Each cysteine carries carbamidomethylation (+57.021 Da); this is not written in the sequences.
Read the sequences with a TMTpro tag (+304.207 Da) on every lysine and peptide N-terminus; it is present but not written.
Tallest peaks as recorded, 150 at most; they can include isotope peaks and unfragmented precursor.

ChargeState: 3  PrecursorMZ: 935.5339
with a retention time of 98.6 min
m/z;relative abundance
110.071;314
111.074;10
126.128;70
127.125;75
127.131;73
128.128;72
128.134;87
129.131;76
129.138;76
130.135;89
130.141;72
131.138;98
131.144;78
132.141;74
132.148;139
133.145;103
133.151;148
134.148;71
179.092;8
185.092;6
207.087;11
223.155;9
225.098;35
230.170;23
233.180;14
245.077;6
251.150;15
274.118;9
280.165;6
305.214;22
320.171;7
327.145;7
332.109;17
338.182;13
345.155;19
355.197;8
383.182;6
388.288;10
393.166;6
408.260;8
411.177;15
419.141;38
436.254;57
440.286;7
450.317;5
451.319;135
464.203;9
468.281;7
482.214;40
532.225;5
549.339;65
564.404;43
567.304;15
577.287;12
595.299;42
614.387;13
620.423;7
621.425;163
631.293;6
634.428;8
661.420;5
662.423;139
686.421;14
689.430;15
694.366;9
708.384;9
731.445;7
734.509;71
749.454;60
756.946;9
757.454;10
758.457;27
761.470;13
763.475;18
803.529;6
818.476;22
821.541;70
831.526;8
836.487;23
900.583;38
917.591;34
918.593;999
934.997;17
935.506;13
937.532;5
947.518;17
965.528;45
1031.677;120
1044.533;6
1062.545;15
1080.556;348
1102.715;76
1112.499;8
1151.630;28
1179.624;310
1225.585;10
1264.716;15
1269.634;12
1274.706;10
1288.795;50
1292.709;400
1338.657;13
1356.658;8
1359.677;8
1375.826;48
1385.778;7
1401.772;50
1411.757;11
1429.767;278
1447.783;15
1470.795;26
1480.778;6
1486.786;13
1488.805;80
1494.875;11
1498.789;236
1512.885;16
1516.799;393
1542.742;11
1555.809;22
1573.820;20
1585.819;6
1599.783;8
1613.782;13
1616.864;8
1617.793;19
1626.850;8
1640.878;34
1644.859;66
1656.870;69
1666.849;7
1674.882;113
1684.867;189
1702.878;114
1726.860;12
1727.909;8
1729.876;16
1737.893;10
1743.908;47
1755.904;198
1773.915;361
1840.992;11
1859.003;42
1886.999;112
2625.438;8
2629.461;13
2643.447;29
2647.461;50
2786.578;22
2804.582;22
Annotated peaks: y1 +K 451.32 | y2 +L 564.40 | y3 +G 621.43 | y4 +L 734.51 | y5 +S 821.54 | y6 +P 918.59 | y7 +I 1031.68 | y8 +A 1102.72 | y9 +W 1288.80 | y10 +S 1375.83 | y11 +H 1512.89 | y11^2 756.95 | b1 +M 436.25 | b2 +L 549.34 | b3 +I 662.42 | b4 +S 749.45 | b5 +S 836.49 | b6 +E 965.53 | b7 +D 1080.56 | b8 +V 1179.62 | b9 +L 1292.71 | b10 +H 1429.77 | b11 +S 1516.80 | b12 +W 1702.88 | b13 +A 1773.92 | b14 +I 1887.00 | y5-H2O 803.53 | y6-H2O 900.58 | y11-H2O 1494.88 | b4-H2O 731.45 | b5-H2O 818.48 | b6-H2O 947.52 | b7-H2O 1062.55 | b9-H2O 1274.71 | b10-H2O 1411.76 | b11-H2O 1498.79 | b12-H2O 1684.87 | b13-H2O 1755.90 | a1 408.26 | a3 634.43 | a6 937.53 | a8 1151.63 | a9 1264.72 | a10 1401.77 | a11 1488.81 | a12 1674.88 | a14 1859.00 | precursor 2804.58 | PS internal 185.09 | HS-H2O internal 207.09 | LH-CO internal 223.16 | HS internal 225.10 | ED internal 245.08 | LH internal 251.15 | SW internal 274.12 | LHS-H2O internal 320.17 | SWA-H2O internal 327.15 | SED internal 332.11 | LHS internal 338.18 | SWA internal 345.16 | PSLG internal 355.20 | HSW-H2O internal 393.17 | HSW internal 411.18 | SSED internal 419.14 | PSLGL internal 468.28 | HSWA internal 482.21 | Imm-H 110.07 | intact tag 305.21 | reporter ion 126.13 | reporter ion 127.13 | reporter ion 127.13 | reporter ion 128.13 | reporter ion 128.13 | reporter ion 129.13 | reporter ion 129.14 | reporter ion 130.14 | reporter ion 130.14 | reporter ion 131.14 | reporter ion 131.14 | reporter ion 132.14 | reporter ion 132.15 | reporter ion 133.15 | reporter ion 133.15 | reporter ion 134.15 | Imm-H isotope 111.07 | y11^2 isotope 757.45
Proposed sequence: MLISSEDVLHSWAIPSLGLK (99%)
Modified residues: only the fixed ones | Chemical formula: C116[13C]14H212N26[15N]4O35S | Bonds covered: 19 of 19 | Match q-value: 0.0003 | Protein match: Cytochrome c oxidase subunit 2 (Mt-co2, Q5UAJ6) | Protein's organism: Rattus norvegicus | Neutral mass: 2803.580 Da | Order not fixed by the main ion series: none

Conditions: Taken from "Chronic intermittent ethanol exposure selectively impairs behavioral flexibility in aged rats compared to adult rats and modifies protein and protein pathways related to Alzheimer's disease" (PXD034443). The sample under study is from Rattus norvegicus. Experimental condition: material: hippocampus; time: young adult (8 weeks old at start); tmt mix: ethanol gavage and water gavage rats; fraction: 19. The protease used was trypsin. The spectra were recorded on Q Exactive HF.